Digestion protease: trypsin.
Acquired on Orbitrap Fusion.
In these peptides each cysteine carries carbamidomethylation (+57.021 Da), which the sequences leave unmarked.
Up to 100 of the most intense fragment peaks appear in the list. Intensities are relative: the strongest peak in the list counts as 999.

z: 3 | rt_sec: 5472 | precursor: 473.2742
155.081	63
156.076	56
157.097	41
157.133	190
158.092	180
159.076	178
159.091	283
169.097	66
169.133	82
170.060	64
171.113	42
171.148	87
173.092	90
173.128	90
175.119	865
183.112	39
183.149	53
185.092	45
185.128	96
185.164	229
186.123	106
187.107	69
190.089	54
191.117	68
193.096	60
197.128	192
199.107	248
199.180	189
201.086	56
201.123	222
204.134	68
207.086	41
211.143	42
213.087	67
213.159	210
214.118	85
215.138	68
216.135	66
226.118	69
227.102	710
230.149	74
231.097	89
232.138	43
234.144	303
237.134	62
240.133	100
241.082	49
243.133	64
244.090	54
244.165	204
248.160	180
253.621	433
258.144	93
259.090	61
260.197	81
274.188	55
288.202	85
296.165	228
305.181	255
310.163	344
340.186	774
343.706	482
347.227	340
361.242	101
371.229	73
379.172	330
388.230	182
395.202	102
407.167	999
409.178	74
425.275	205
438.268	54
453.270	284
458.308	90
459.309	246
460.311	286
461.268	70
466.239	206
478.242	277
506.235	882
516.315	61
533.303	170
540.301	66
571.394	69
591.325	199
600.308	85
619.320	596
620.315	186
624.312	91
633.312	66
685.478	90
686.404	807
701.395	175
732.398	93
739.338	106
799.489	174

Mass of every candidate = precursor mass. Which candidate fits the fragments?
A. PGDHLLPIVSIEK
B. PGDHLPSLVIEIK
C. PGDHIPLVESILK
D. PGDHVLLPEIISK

Best fit: D
In terms of matched b and y ions, the counts are 2 for A, 3 for B, 4 for C and 13 for D.

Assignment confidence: near certain, 99%
Fragment ions: b(2) (155.081) | y(2)-H2O (216.135) | y(2) (234.144) | b(5)^2 (253.621) | b(6)^2 (310.163) | int(LPE) (340.186) | y(6)^2 (343.706) | y(3) (347.227) | a(4) (379.172) | b(4) (407.167) | int(GDHV) (409.178) | int(LLPE) (453.270) | y(4) (460.311) | a(5) (478.242) | b(5) (506.235) | int(PEIIS) (540.301) | a(6) (591.325) | b(6) (619.320) | y(6) (686.404) | b(7) (732.398) | y(7) (799.489)